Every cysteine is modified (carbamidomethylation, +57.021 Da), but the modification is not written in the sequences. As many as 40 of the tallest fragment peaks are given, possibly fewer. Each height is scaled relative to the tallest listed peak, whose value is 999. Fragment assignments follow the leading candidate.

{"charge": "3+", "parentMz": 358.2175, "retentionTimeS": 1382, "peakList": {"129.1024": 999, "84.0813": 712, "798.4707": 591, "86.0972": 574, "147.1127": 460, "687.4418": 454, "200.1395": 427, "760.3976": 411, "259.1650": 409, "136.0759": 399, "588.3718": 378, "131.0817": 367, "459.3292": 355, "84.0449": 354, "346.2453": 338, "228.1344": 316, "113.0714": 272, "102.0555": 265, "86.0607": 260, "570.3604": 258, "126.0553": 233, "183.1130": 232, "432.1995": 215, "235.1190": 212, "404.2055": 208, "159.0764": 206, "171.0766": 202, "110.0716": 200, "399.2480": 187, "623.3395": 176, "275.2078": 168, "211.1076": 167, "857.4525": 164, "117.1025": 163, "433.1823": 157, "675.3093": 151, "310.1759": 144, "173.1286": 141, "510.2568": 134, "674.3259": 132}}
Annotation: y1 +K at 147.11 | y2 +K at 275.21 | y3 +A at 346.25 | y4 +I at 459.33 | y5 +E at 588.37 | y6 +V at 687.44 | b2 +GT at 159.08 | y1-18 at 129.10 | y5-18 at 570.36 | y7-17 at 798.47 | y7-18(2+) at 399.25 | a2 at 131.08 | E-18 immonium at 84.04 | K-17 immonium at 84.08 | L/I immonium at 86.10 | E immonium at 102.06
Likeliest peptide: GTVQVEIAKK [high]
Modified residues: none; Chemical formula: C47H85N13O15; Theoretical neutral mass: 1071.6288 Da; Error: +1.7 ppm; Intensity explained: 55%; Bond coverage: 7 of 9; Neutral mass: 1071.631 Da
Probable co-eluting peptide: QSPHLEAYK/3 at m/z 358.19, with y2 at 310.18 | y4 at 510.26 | y5 at 623.34 | y6 at 760.40 | y7 at 857.45

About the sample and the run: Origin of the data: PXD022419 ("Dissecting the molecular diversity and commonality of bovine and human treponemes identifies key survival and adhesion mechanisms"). Sample conditions: organism: Treponema phagedenis; material: cell pellet. Digestion was done with trypsin. Note that the instrument was Q Exactive.